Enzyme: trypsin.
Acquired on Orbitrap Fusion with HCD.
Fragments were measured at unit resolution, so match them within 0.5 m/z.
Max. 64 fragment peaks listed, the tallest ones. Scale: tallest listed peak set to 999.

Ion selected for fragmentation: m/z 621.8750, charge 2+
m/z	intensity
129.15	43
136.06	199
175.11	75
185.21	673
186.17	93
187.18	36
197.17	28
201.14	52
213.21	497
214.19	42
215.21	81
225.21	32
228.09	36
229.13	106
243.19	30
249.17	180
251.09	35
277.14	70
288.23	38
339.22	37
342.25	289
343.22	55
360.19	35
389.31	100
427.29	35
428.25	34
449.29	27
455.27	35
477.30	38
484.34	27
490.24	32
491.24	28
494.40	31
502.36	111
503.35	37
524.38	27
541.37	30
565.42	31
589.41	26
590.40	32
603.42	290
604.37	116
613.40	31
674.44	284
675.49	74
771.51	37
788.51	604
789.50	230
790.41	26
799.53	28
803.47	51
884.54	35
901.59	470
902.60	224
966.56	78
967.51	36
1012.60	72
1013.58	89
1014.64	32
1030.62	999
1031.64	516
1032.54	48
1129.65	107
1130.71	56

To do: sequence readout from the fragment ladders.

Given a precursor m/z of 621.8750 and a charge of 2+, the neutral mass equals 1241.735 Da.

y series, C-terminal end first, starting from the mass of water plus a proton (19.018):
y1 175.11: +156.09 = R
y2 288.23: +113.12 = L/I
y3 389.31: +101.08 = T
y4 502.36: +113.05 = L/I
y5 603.42: +101.06 = T
y6 674.44: +71.02 = A
y7 788.51: +114.07 = N
y8 901.59: +113.08 = L/I
y9 1030.62: +129.03 = E
y10 1129.65: +99.03 = V
Delta mass, final y ion to intact peptide (MH+): 113.09 = L/I

In the b series, reading runs from the N-terminus and begins at a proton (1.007):
b2 213.21: +212.20 = perhaps D + P, or L/I + V (order unknown)
b3 342.25: +129.04 = E
b4 455.27: +113.02 = L/I

The spectrum is assigned to IVELNATLTLR, calculated mass 1241.734 Da. Caveat: nothing in these steps tells L from I.

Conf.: 99%
Identified fragments: [(175.11, "y1"), (185.21, "a2"), (213.21, "b2"), (288.23, "y2"), (342.25, "b3"), (389.31, "y3"), (427.29, "a4"), (455.27, "b4"), (484.34, "y4-H2O"), (502.36, "y4"), (503.35, "y4 isotope"), (541.37, "a5"), (565.42, "y10^2"), (603.42, "y5"), (604.37, "y5 isotope"), (674.44, "y6"), (675.49, "y6 isotope"), (771.51, "y7-NH3"), (788.51, "y7"), (789.50, "y7 isotope"), (884.54, "y8-NH3"), (901.59, "y8"), (902.60, "y8 isotope"), (1012.60, "y9-H2O"), (1013.58, "y9-NH3"), (1014.64, "y9-NH3 isotope"), (1030.62, "y9"), (1031.64, "y9 isotope"), (1129.65, "y10"), (1130.71, "y10 isotope")]